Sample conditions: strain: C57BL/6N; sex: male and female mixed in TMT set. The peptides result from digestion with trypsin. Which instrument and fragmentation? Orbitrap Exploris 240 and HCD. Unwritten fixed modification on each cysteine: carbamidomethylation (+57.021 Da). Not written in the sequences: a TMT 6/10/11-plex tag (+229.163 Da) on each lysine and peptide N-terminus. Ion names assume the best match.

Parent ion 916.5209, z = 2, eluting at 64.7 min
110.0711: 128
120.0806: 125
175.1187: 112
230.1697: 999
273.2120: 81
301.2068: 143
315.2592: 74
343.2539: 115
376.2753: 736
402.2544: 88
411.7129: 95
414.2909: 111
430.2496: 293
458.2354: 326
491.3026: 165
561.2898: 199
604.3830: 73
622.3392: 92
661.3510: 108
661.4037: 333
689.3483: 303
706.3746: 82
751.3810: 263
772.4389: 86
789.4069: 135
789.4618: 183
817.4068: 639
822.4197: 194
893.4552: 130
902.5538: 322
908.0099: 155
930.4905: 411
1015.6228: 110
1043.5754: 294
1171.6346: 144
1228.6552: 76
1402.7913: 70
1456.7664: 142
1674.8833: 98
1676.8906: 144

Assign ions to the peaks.
230.1697 = tag ion, 273.2120 = a1, 301.2068 = b1, 376.2753 = y1, 402.2544 = a2, 430.2496 = b2, 491.3026 = y2, 561.2898 = b3, 604.3830 = y3, 661.3510 = a4, 661.4037 = y4, 689.3483 = b4, 772.4389 = y5-NH3, 789.4069 = a5, 789.4618 = y5, 817.4068 = b5, 902.5538 = y6, 908.0099 = precursor-NH3 2+, 930.4905 = b6, 1043.5754 = b7, 1171.6346 = b8, 1228.6552 = b9, 1402.7913 = y10, 1456.7664 = b11

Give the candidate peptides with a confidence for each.
* AEMQQILQGLDK | 0.99

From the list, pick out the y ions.
y1, y2, y3, y4, y5, y6 and y10.

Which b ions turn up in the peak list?
b1, b2, b3, b4, b5, b6, b7, b8, b9 and b11.

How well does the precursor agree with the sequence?
The m/z should be 916.5212 in theory, so the error is -0.4 ppm.

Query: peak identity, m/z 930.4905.
m/z 930.4905 is labelled b6, which refers to the first 6 residues (AEMQQI), charge 1+.